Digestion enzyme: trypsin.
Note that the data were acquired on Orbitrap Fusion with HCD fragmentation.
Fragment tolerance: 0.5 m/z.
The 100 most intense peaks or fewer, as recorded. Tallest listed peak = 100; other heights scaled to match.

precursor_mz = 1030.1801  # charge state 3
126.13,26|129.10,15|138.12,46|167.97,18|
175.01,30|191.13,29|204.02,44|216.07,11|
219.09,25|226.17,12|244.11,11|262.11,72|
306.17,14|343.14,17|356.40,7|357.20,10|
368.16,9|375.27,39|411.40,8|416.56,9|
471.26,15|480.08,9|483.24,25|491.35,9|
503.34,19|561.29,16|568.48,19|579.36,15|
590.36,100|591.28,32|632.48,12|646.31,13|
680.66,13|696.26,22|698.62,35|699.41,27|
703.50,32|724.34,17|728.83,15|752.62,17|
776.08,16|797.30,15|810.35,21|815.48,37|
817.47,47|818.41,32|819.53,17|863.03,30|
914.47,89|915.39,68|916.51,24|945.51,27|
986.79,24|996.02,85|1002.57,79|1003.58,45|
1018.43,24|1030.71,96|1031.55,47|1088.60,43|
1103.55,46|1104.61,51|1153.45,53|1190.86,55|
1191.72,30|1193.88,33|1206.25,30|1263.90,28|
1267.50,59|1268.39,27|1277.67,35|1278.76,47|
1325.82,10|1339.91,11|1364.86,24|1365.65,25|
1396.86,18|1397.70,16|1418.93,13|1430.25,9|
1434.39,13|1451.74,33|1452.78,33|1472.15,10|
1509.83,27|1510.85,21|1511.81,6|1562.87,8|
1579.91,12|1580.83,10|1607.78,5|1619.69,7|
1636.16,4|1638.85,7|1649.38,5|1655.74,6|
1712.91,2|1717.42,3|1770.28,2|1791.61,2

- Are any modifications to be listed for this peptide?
  No modification to report.

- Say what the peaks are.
  y1 +R 175.01
y2 +S 262.11
y3 +I 375.27
y4 +Q 503.34
y5 +S 590.36
y6 +I 703.50
y7 +N 817.47
y8 +Q 945.51
y9 +G 1002.57
y10 +T 1103.55
y12 +SS 1277.67
y14 +SS 1451.74
y15 +Q 1579.91
y23(2+) 1206.25
b2 +AF 219.09
b3 +S 306.17
b6 +SSV 579.36
b8 +VH 815.48
b9 +V 914.47
b14 1396.86
b15 +I 1509.83
b17(2+) +QS 863.03
b24(2+) 1193.88
y2-H2O 244.11
y26-H2O(2+) 1339.91
b6-H2O 561.29
a2 191.13
y5+i 591.28
y9+i 1003.58
b14+i 1397.70
y14+i 1452.78
b15+i 1510.85
y15+i 1580.83

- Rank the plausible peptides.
  AFSSSVVHVPGVNDIQSSSSTGQNISQISR (very high, 99%)

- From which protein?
  Aryl hydrocarbon receptor nuclear translocator 2 (Arnt2, Q61324), residues 536 to 565.

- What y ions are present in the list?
  y1, y2, y3, y4, y5, y6, y7, y8, y9, y10, y12, y14, y15 and y23.

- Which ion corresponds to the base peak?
  The annotation at m/z 590.36 is y5, which stands for the last 5 residues (SQISR), charge 1+.

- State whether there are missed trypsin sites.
  None present.